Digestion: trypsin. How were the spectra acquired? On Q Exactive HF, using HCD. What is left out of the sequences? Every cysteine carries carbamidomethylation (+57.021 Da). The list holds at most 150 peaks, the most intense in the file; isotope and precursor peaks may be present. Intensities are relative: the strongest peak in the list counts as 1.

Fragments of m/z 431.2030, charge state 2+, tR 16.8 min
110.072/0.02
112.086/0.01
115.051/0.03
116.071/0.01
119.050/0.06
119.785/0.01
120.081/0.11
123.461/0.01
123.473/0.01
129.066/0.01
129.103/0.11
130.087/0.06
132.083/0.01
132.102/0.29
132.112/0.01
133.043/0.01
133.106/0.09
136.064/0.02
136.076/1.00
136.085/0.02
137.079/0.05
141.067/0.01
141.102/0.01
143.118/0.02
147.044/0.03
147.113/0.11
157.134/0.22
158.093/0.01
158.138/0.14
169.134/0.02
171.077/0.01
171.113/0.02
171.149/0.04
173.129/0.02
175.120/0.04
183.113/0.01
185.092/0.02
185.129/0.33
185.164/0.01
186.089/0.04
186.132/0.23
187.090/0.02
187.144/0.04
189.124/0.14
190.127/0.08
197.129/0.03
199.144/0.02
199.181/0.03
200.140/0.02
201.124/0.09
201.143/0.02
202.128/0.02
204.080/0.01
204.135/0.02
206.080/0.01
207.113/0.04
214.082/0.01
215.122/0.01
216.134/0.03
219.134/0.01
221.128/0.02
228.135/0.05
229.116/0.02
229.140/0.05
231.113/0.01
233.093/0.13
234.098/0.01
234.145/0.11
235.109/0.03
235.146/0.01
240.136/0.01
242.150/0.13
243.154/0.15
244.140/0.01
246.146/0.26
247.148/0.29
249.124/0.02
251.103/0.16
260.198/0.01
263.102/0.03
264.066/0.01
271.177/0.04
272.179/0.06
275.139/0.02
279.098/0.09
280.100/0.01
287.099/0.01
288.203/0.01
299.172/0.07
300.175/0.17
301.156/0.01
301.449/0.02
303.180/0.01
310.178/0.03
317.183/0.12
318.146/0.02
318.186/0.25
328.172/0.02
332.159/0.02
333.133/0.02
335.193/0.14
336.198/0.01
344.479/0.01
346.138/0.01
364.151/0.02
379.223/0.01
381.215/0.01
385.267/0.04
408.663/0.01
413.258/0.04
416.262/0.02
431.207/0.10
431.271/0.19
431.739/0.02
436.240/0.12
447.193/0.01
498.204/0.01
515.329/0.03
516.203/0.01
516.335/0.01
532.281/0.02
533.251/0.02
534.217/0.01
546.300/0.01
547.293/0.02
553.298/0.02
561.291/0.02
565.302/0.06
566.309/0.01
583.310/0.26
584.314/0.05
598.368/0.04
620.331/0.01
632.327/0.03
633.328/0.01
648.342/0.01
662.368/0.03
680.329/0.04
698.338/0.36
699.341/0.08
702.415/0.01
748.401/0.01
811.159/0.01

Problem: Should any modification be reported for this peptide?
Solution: Nope.

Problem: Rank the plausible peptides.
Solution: YDFTTSK, secure, 99%

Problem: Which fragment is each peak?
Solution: y1 (147.113), y2 (234.145), y3 (335.193), y4 (436.240), y5 (583.310), y6 (698.338), b2 (279.098), y1-H2O (129.103), y1-NH3 (130.087), y2-H2O (216.134), y3-H2O (317.183), y5-H2O (565.302), y6-H2O (680.329), a2 (251.103), precursor²⁺ (431.207), DFT-H2O internal (346.138), DFT internal (364.151), F immonium (120.081), Y immonium (136.076), Y immonium+i (137.079), y2+i (235.146), b2+i (280.100), y3+i (336.198), y5-H2O+i (566.309), y5+i (584.314), y6+i (699.341)

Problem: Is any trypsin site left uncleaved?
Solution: The peptide contains none.